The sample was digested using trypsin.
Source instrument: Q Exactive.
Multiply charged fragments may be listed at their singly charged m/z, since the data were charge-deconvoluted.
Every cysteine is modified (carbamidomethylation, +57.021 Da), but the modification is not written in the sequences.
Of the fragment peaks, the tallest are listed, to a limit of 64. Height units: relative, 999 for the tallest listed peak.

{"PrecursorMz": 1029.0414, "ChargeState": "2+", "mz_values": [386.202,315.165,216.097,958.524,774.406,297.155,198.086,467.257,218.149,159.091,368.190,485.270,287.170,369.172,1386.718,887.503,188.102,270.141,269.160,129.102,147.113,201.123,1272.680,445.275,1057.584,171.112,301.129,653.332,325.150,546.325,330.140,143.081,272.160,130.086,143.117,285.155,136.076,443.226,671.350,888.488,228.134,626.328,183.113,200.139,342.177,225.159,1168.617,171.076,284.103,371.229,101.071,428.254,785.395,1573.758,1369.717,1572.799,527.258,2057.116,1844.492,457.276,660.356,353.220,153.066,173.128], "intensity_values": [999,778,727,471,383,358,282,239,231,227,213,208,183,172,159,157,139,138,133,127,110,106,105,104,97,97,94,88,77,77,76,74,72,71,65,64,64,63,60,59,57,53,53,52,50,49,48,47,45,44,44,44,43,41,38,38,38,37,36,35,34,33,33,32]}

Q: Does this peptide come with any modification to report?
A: None to report.

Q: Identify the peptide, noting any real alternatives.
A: NTVAVWNSQVAINNTNIAK
Confidence in the match: confident

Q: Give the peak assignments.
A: 147.113 y1; 218.149 y2; 445.275 y4; 546.325 y5; 660.356 y6; 774.406 y7; 887.503 y8; 958.524 y9; 1057.584 y10; 1272.680 y12; 1386.718 y13; 1572.799 y14; 216.097 b2; 315.165 b3; 386.202 b4; 485.270 b5; 671.350 b6; 785.395 b7; 129.102 y1-H2O; 130.086 y1-NH3; 200.139 y2-H2O; 201.123 y2-NH3; 428.254 y4-NH3; 1168.617 y11-NH3; 1369.717 y13-NH3; 198.086 b2-H2O; 297.155 b3-H2O; 368.190 b4-H2O; 369.172 b4-NH3; 467.257 b5-H2O; 653.332 b6-H2O; 188.102 a2; 287.170 a3; 457.276 a5; 143.117 int. VA-CO; 171.112 int. VA; 228.134 int. QV; 272.160 int. TVA; 301.129 int. WN; 330.140 int. NSQ; 342.177 int. INN; 371.229 int. TVAV; 443.226 int. INNT; 101.071 Q immonium; 159.091 W immonium